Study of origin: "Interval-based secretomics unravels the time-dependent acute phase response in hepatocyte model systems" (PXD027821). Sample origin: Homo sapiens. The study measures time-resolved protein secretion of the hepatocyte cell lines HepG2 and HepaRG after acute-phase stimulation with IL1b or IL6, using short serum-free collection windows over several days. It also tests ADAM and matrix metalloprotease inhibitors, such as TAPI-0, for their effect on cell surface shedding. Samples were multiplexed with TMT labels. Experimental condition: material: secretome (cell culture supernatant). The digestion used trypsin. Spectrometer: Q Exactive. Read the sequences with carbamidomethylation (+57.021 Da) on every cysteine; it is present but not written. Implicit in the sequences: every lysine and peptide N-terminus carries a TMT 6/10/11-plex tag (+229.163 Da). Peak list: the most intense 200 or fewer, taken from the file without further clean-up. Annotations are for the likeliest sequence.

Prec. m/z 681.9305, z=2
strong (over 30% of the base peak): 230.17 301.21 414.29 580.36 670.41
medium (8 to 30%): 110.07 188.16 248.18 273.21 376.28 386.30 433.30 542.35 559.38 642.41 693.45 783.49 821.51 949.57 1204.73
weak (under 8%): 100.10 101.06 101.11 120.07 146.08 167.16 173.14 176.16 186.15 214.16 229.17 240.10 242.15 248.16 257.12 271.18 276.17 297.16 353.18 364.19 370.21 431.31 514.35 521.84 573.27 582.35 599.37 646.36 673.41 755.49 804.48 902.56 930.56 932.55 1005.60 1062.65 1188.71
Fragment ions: 376.28 y1 +K, 433.30 y2 +G, 580.36 y3 +F, 693.45 y4 +L, 821.51 y5 +Q, 949.57 y6 +Q, 1062.65 y7 +I, 301.21 b1 +A, 414.29 b2 +I, 542.35 b3 +Q, 670.41 b4 +Q, 783.49 b5 +L, 930.56 b6 +F, 804.48 y5-NH3, 273.21 a1, 386.30 a2, 514.35 a3, 642.41 a4, 755.49 a5, 673.41 precursor-NH3++, 214.16 int(IQ-CO), 242.15 int(IQ), 257.12 int(QQ), 370.21 int(IQQ), 230.17 cleaved tag
Top candidate: AIQQLFGK
How sure: confident
PTMs: only the fixed ones
Elemental formula: C58[13C]8H109N13[15N]2O15
Bond coverage: 7 of 7
Source protein: Vacuolar protein sorting-associated protein 53 homolog (VPS53, Q5VIR6)
Taxon: Homo sapiens
Order not fixed by the main ion series: none